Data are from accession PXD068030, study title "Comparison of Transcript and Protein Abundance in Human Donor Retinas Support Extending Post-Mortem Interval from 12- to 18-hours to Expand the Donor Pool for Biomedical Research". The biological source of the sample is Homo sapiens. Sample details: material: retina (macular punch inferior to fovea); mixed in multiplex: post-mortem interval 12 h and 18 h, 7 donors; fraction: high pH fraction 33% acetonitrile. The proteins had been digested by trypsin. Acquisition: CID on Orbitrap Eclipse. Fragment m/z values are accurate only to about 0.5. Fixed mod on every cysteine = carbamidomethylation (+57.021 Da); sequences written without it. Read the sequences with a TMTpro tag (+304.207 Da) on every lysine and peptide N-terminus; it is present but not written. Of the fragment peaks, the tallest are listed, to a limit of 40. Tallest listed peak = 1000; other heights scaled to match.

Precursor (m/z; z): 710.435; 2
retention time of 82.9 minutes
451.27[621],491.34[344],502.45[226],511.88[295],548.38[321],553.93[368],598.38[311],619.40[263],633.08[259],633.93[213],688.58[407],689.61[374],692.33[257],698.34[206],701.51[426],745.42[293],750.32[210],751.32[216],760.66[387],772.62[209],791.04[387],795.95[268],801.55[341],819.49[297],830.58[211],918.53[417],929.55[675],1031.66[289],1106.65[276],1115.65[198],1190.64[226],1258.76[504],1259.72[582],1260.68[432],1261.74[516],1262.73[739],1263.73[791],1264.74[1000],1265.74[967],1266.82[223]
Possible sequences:
- WQSLVLTIR - confident, 99%
Modifications: only the fixed ones; Theoretical neutral mass: 1418.8570 Da; Explained intensity: 22%; Bonds covered: 5 of 8; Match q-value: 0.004; From protein: CDK5 regulatory subunit-associated protein 3 (CDK5RAP3, Q96JB5); Protein positions: 30-38; Residues whose order the peaks leave open: S3-L4, T7-R9
What each peak is:
mz,ion
491.34,b1
502.45,y4
619.40,b2
701.51,prec-H2O^2
801.55,y7
819.49,b4
918.53,b5
929.55,y8
1031.66,b6
1115.65,b7-NH3